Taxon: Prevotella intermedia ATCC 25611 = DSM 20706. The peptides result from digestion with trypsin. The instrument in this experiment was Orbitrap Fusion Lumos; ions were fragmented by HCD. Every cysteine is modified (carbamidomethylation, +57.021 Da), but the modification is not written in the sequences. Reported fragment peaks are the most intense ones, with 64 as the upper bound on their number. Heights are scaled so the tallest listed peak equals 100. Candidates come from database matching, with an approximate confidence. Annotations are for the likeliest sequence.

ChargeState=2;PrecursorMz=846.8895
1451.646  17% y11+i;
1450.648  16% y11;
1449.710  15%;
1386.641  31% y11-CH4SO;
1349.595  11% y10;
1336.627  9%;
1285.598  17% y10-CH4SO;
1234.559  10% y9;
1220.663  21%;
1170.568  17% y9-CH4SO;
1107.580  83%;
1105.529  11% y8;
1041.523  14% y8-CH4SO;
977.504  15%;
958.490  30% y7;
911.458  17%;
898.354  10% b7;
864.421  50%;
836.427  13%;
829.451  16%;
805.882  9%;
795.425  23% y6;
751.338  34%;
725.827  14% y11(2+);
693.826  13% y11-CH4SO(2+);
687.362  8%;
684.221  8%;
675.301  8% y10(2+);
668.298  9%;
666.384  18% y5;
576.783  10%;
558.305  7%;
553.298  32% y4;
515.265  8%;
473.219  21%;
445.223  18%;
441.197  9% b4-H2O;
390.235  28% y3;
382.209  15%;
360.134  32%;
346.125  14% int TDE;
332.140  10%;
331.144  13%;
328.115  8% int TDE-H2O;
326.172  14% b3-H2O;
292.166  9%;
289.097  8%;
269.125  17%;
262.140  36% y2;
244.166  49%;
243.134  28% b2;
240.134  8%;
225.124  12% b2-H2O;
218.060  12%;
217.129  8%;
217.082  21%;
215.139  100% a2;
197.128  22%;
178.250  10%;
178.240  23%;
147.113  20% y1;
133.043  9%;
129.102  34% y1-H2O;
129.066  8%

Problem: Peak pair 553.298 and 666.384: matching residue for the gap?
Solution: A residue mass of 113.084, that of leucine or isoleucine (L/I), matches the observed gap of 113.086.

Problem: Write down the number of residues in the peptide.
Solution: It contains 13 residues.

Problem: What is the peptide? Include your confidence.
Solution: EITDEM[+15.9949]YELYKDK, high, 99%
Apparently also in the isolation window: AAGCILPVSHSQDIPK, charge 2, m/z 846.94; its peaks: y2 244.166, b4 360.134, b5 473.219, y8 911.458, y10 1107.580, y11 1220.663, b13 1336.627, b14 1449.710